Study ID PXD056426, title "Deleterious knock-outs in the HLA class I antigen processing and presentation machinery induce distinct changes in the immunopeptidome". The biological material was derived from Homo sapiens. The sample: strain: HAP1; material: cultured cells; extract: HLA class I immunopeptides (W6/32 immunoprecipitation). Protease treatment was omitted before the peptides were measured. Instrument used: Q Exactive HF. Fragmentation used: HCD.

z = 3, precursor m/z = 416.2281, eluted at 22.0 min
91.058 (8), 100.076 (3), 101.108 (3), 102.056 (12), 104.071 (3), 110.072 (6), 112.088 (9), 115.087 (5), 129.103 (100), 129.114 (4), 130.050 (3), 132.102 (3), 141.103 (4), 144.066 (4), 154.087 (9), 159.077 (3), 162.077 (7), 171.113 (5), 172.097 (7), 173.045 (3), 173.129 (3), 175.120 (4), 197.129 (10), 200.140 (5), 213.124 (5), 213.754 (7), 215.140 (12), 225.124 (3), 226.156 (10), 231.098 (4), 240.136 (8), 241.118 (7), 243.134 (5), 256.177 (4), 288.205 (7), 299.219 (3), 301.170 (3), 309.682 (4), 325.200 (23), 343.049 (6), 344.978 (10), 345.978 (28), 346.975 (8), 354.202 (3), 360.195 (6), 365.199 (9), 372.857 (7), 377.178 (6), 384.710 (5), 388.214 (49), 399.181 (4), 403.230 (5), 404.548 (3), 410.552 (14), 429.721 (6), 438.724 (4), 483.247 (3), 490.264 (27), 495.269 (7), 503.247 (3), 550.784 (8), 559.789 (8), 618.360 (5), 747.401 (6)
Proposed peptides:
#1 KELEEKSDRL 0.99
Modifications: none | Chemical formula: C52H91N15O20 | Calculated mass: 1245.6565 Da | Error: +4.8 ppm | Backbone bonds with an ion: 9 of 9 | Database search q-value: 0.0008 | Taxon: Homo sapiens | Precursor neutral mass: 1245.662 Da
Identified fragments:
y4 490.264
precursor-NH3³⁺ 410.552
imm(E) 102.056
y6-H2O²⁺ 365.199
imm(R-NH3) 112.088
y9-H2O²⁺ 550.784
y9²⁺ 559.789
b2-H2O 240.136
y8²⁺ 495.269
b2-NH3 241.118
y2 288.205
y7-H2O²⁺ 429.721
y6 747.401
y5 618.360
y3 403.230
imm(R) 129.114
y5²⁺ 309.682
y7²⁺ 438.724
a1 101.108
y1 132.102
b4-NH3 483.247
y5-NH3²⁺ 301.170
b3-NH3 354.202